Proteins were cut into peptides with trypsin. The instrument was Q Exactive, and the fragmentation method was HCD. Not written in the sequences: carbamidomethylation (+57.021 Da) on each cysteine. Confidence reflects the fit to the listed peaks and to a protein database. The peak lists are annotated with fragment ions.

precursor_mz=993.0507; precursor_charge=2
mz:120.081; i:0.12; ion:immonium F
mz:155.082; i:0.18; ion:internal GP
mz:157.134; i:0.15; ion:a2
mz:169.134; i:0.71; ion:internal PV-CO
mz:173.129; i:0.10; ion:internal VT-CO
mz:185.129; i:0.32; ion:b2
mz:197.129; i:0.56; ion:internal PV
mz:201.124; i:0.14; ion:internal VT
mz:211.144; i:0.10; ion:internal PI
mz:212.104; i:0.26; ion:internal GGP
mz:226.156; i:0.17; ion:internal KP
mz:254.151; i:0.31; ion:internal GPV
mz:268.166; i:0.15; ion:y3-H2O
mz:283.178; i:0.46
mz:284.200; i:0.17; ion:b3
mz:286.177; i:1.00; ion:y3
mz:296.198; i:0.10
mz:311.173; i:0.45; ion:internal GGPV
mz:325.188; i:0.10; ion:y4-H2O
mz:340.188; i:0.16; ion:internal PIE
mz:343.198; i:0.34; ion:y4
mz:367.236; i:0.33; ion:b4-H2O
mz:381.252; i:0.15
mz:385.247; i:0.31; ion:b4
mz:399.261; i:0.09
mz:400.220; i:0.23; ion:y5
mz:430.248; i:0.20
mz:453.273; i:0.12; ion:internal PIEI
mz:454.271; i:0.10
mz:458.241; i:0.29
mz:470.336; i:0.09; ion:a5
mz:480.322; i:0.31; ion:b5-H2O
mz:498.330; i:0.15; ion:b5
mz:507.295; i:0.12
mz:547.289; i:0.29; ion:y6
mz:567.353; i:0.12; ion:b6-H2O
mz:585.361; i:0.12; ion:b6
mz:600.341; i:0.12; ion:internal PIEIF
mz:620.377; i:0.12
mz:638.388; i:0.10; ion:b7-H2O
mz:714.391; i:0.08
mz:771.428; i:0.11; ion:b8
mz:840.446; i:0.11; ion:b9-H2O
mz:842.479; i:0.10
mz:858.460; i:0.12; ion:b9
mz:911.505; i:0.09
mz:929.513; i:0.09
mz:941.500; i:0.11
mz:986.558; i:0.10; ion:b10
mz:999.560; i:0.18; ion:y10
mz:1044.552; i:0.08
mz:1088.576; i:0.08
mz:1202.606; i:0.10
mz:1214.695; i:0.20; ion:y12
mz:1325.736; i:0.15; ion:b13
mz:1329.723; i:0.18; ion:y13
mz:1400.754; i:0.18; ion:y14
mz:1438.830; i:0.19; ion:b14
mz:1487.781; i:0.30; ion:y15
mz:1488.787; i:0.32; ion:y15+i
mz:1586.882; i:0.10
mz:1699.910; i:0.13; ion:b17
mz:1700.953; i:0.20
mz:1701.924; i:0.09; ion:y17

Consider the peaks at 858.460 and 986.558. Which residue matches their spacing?
Delta = 128.098; match: lysine (K) (residue mass 128.095).

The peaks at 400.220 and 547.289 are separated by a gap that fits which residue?
A difference of 147.069 is observed; it matches phenylalanine (F), residue mass 147.068.

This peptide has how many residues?
It contains 20 residues.

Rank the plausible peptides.
ALVTLSADSKPIEIFGGPVA
Conf.: 0.99
Not ruled out: none found

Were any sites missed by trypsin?
No, none.

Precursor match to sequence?
Expected m/z 993.0513; deviation -0.6 ppm.

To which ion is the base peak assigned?
You are looking at y3 at m/z 286.177, which corresponds to the last 3 residues (PVA), charge 1+.

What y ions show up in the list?
y3, y4, y5, y6, y10, y12, y13, y14, y15 and y17.